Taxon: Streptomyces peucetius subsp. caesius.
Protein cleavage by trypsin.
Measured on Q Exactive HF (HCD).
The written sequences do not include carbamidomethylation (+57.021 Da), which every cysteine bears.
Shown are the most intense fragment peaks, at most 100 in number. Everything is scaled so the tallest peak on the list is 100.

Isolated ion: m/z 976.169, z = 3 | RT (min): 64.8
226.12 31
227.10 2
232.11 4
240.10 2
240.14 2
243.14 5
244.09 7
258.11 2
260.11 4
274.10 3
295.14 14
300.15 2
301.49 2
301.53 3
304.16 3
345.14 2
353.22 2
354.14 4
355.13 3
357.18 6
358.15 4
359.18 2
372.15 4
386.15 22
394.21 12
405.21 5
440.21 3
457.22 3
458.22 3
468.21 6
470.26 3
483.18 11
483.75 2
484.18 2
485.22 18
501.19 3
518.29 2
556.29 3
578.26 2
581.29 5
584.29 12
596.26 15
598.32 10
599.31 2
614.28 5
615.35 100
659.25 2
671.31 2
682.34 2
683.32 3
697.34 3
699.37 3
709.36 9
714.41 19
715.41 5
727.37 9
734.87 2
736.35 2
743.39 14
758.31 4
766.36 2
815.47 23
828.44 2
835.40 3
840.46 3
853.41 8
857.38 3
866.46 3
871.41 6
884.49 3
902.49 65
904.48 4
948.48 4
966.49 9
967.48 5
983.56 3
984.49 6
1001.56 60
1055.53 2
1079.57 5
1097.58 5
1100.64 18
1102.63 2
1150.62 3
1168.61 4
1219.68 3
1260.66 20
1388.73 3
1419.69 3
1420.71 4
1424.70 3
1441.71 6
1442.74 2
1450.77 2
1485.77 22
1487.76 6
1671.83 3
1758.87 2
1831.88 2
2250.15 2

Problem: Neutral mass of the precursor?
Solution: (m/z − 1.00728) × 3 = 2925.485 Da.

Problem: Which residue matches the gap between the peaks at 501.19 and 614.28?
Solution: Peak-to-peak difference 113.09; matches leucine or isoleucine (L/I), residue mass 113.08.

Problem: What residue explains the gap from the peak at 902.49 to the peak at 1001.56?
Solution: Gap of 99.07 observed, consistent with residue mass 99.07 for valine (V).

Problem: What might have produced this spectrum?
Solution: EQGGELLGSILASGEPQCVVSTVPLTER
How sure: confident, 99%

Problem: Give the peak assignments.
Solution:
y2+ +ER: 304.16
y3+ +T: 405.21
y4+ +L: 518.29
y5+ +P: 615.35
y6+ +V: 714.41
y7+ +T: 815.47
y8+ +S: 902.49
y9+ +V: 1001.56
y10+ +V: 1100.64
y11+ +C: 1260.66
y12+ +Q: 1388.73
y13+ +P: 1485.77
y13++: 743.39
y15+ +GE: 1671.83
y16+ +S: 1758.87
b2+ +EQ: 258.11
b4+ +GG: 372.15
b5+ +E: 501.19
b6+ +L: 614.28
b7+ +L: 727.37
b9+ +GS: 871.41
b10+ +I: 984.49
b11+ +L: 1097.58
b12+ +A: 1168.61
b15+ +SGE: 1441.71
y5-NH3+: 598.32
y8-H2O+: 884.49
y9-H2O+: 983.56
y13-NH3++: 734.87
b2-H2O+: 240.10
b4-H2O+: 354.14
b4-NH3+: 355.13
b5-H2O+: 483.18
b6-H2O+: 596.26
b7-H2O+: 709.36
b8-H2O+: 766.36
b9-H2O+: 853.41
b10-H2O+: 966.49
b10-NH3+: 967.48
b11-H2O+: 1079.57
b12-H2O+: 1150.62
b15-NH3+: 1424.70
a7+: 699.37
PQ internal: 226.12
EP internal: 227.10
CV-CO internal: 232.11
GGE internal: 244.09
CV internal: 260.11
SGE internal: 274.10
GEL internal: 300.15
ASGE internal: 345.14
GGEL internal: 357.18
CVV internal: 359.18
PQC internal: 386.15
PQCV internal: 485.22
PQCVV internal: 584.29

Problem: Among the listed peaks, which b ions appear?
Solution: b2, b4, b5, b6, b7, b9, b10, b11, b12 and b15.

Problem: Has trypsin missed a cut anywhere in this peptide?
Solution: None.

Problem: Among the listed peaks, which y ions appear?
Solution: y2, y3, y4, y5, y6, y7, y8, y9, y10, y11, y12, y13, y15 and y16.